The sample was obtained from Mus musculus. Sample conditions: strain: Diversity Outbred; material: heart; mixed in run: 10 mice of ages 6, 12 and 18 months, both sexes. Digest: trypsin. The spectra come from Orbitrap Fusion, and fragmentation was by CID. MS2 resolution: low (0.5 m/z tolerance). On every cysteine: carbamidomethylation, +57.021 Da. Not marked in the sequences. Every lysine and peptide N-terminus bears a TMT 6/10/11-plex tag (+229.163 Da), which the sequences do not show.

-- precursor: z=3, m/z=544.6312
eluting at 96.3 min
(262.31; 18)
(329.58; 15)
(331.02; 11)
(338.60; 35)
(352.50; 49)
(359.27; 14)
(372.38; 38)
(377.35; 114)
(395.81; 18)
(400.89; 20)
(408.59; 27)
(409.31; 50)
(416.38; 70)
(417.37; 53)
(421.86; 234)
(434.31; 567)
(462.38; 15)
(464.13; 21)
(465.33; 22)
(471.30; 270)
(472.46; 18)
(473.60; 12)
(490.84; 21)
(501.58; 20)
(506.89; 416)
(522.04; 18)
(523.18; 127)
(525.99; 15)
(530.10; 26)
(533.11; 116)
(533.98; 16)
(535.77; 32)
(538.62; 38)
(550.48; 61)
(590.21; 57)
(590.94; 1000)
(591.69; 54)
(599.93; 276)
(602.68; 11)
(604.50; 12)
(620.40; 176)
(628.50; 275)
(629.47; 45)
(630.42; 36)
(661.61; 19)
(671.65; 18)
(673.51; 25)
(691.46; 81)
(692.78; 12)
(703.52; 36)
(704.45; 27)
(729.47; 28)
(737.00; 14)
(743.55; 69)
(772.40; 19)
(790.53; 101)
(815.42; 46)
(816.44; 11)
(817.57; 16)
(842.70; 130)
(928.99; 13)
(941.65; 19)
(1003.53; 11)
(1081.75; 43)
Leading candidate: DGVELVVASVGDSR
P(correct): 0.99
Mods: only the fixed ones | Formula: C66[13C]4H119N18[15N]O25 | Mass error: -0.7 ppm | Intensity explained: 75% | Cleavages seen: 8 of 13 | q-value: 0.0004 | Taxon: Mus musculus | Observed mass: 1630.872 Da | Stretches of unproven order: D1-L5, D12-S13
Fragment ions: 377.35 y(3) | 416.38 y(4)-H2O | 421.86 b(6) 2+ | 434.31 y(4) | 471.30 b(7) 2+ | 506.89 b(8) 2+ | 550.48 b(9) 2+ | 590.94 b(10)-H2O 2+ | 599.93 b(10) 2+ | 620.40 y(6) | 628.50 b(11) 2+ | 673.51 y(7)-H2O | 691.46 y(7) | 729.47 b(13) 2+ | 743.55 b(5) | 790.53 y(8) | 842.70 b(6) | 941.65 b(7) | 1081.75 b(9)-H2O